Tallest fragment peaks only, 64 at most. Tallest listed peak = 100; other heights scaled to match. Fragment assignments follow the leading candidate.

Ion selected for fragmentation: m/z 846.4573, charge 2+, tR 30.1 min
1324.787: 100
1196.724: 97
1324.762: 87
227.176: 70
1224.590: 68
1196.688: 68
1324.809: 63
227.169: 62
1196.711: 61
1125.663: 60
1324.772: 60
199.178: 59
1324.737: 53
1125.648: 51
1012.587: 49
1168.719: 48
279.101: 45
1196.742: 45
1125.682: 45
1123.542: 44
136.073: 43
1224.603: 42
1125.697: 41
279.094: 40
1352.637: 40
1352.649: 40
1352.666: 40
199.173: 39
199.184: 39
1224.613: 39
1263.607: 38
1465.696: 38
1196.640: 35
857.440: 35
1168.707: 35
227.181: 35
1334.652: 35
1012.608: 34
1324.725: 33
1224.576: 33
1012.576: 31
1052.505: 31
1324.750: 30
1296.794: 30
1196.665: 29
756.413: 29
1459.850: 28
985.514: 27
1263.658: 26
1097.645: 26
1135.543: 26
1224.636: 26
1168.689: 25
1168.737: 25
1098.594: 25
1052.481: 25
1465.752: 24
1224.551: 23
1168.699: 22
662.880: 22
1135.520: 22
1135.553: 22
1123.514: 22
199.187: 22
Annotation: 1324.762: b12; 227.176: b2; 1224.590: y11; 1196.711: b11; 1125.663: b10; 1123.542: y10; 1352.649: y12; 1168.707: a11; 1012.576: b9; 1052.505: y9; 662.880: b12(2+)
Peptide matches:
* LLIQTATRDLAQYDA	0.99
Mods: none; Chemical formula: C74H122N20O25; Calculated monoisotopic mass: 1690.8890 Da; Share of listed intensity explained: 21%; Cleavages seen: 9 of 14; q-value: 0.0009; Protein match: Nucleobindin-1 (NUCB1, Q02818); Residues: 156-170; Organism: Homo sapiens

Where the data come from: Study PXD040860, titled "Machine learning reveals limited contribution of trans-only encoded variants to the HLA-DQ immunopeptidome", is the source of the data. The sample analysed here came from Homo sapiens. The sample: run type: fraction series; strain: IHW09063; material: HLA-homozygous B lymphoblastoid cells; medium: RPMI with 15% fetal bovine serum and sodium pyruvate; extract: HLA-DQ-bound peptides (SPVL3 antibody affinity eluate); fraction: RP-HPLC fraction 23. The experiment did not involve protease digestion of the sample. Measurements were performed with TripleTOF 5600 as the instrument.